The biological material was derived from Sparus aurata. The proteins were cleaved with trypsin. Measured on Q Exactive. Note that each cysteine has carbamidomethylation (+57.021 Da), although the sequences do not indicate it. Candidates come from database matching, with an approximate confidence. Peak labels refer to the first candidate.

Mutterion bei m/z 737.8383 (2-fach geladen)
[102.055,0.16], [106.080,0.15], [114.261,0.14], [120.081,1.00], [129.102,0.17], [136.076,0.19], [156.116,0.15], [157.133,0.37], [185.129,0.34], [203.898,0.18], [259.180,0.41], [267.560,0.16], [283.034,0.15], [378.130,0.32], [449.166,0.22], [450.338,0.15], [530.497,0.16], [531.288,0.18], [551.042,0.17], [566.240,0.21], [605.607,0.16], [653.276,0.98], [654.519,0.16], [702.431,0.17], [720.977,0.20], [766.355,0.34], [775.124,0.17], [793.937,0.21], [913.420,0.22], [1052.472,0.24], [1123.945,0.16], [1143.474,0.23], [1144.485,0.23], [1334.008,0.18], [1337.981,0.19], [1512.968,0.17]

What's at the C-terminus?
That is lysine (K).

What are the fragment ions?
[(566.240, "y4"), (653.276, "y5 +S"), (766.355, "y6 +I"), (913.420, "y7 +F"), (1143.474, "y9 +DD"), (185.129, "b2 +IA"), (129.102, "y1-H2O"), (157.133, "a2"), (378.130, "FDD internal"), (449.166, "AFDD internal"), (120.081, "imm F"), (1144.485, "y9+i")]

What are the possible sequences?
1) IAFDDFISCCVK (99%)

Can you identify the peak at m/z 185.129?
At m/z 185.129 the ion is b2, which denotes the first 2 residues (IA), charge 1+.

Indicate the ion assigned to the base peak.
It is imm F at m/z 120.081: the immonium ion of phenylalanine.